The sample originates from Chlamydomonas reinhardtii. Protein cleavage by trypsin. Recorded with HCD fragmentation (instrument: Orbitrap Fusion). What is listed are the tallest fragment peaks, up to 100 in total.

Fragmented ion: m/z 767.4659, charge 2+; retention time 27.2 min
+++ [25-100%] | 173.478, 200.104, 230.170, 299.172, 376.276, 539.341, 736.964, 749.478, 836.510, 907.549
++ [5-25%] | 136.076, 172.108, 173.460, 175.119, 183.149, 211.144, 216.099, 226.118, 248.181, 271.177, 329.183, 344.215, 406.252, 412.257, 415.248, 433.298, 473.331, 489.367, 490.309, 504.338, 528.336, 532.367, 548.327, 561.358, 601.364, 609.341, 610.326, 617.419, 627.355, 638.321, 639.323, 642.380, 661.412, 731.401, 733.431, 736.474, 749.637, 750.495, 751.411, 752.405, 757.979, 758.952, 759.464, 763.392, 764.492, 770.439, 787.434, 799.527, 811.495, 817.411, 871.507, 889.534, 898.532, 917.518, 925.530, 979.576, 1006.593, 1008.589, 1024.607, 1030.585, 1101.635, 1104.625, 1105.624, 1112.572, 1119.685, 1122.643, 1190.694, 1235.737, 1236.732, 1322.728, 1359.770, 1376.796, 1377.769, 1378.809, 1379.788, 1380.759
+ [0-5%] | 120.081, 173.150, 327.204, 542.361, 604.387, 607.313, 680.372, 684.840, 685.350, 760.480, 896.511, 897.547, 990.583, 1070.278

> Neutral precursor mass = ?
A neutral mass of 1532.917 Da follows from (m/z − 1.00728) × 2.

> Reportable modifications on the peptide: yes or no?
Yes, record a TMT 6/10/11-plex tag on the N-terminus and a TMT 6/10/11-plex tag on K10.

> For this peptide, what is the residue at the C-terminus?
Lysine, symbol K.

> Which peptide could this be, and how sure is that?
[+229.1629]-NALNQFIAGK[+229.1629] (99%)

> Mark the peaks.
[(120.081, "imm(F)"), (230.170, "tag ion"), (344.215, "b(1)+"), (376.276, "y(1)+"), (415.248, "b(2)+"), (433.298, "y(2)+"), (504.338, "y(3)+"), (528.336, "b(3)+"), (617.419, "y(4)+"), (642.380, "b(4)+"), (758.952, "p-NH3++"), (764.492, "y(5)+"), (770.439, "b(5)+"), (917.518, "b(6)+"), (1006.593, "y(7)+"), (1030.585, "b(7)+"), (1101.635, "b(8)+"), (1119.685, "y(8)+"), (1190.694, "y(9)+")]

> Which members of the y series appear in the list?
y1, y2, y3, y4, y5, y7, y8 and y9.